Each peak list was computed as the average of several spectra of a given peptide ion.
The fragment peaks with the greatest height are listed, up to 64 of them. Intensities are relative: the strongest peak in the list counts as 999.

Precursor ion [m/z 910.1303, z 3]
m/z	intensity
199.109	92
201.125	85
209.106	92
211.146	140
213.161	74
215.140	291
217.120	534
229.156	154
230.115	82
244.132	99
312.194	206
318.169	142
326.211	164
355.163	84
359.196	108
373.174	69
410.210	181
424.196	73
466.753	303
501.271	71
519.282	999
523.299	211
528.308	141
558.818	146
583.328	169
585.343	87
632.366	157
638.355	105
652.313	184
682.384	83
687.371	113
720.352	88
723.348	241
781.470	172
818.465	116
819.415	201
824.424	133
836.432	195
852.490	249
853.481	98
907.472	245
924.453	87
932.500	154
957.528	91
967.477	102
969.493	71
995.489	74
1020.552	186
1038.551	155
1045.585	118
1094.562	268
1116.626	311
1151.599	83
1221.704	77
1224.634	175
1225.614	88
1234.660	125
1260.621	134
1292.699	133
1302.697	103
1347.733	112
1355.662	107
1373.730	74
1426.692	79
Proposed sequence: HNATPAQVILAWAMGEGYSVIPSSTK - 99%
Mods: none; Formula: C122H190N32O37S; From protein: Methylglyoxal reductase DkgB (dkgB, P30863); Protein's organism: Escherichia coli
Peak assignments: y5+ (519.282), y6+ +I (632.366), y8+ +SV (818.465), y10+ +GY (1038.551), y12+ +GE (1224.634), y13+ +M (1355.662), y14+ +A (1426.692), b4+ (424.196), b7+ +PAQ (720.352), b8+ +V (819.415), b8++ (410.210), b9+ +I (932.500), b9++ (466.753), b10+ +L (1045.585), b10++ (523.299), b11+ +A (1116.626), b11++ (558.818), b12+ +W (1302.697), b13+ +A (1373.730), b13++ (687.371), y3-NH3+ (318.169), y5-H2O+ (501.271), y10-H2O+ (1020.552), int TP (199.109), int IP (211.146), int VI (213.161), int PSST (373.174)

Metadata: Organism(s): Escherichia coli. Fragmentation technique: HCD.